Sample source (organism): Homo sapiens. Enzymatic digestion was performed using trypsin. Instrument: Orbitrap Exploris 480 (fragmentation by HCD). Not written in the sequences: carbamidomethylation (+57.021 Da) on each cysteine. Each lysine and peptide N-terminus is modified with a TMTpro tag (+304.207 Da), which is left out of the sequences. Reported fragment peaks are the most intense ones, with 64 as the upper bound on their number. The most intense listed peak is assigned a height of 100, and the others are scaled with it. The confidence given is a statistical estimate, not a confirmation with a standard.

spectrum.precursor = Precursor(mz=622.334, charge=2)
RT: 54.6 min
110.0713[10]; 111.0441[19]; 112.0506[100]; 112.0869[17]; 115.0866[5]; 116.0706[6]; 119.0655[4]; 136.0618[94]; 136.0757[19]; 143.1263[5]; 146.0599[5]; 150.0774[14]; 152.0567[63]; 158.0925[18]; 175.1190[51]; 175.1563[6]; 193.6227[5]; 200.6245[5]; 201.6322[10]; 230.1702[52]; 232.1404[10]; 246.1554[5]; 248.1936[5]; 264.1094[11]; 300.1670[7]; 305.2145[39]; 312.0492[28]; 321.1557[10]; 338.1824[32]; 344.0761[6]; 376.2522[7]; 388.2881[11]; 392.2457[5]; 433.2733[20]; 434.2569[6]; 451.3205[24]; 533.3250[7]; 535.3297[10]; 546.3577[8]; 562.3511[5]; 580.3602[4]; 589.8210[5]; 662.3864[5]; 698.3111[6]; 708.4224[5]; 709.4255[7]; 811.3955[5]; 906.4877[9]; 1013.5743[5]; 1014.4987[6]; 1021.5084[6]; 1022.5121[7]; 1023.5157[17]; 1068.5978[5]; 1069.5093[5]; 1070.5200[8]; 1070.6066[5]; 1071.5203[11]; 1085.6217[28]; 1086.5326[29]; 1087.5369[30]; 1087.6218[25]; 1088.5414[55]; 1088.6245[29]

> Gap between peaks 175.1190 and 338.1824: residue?
Taking the difference yields 163.0634, in agreement with tyrosine (Y), residue mass 163.0633.

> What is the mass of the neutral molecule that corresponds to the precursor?
Applying (m/z − 1.00728) × 2 yields 1242.653 Da.

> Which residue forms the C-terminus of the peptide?
R, arginine.

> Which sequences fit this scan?
1. QISSGEYR [98%]

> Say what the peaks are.
imm(R-17): 112.09
imm(Y): 136.08
y1-17: 158.09
y1: 175.12
tag ion: 305.21
y2-17: 321.16
y2: 338.18
b1: 433.27
b2: 546.36
y6: 698.31
y7: 811.40
b6: 906.49

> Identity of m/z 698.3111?
m/z 698.3111 is due to y6, that is, the last 6 residues (SSGEYR), charge 1+.

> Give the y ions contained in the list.
y1, y2, y6 and y7.

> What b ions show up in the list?
b1, b2 and b6.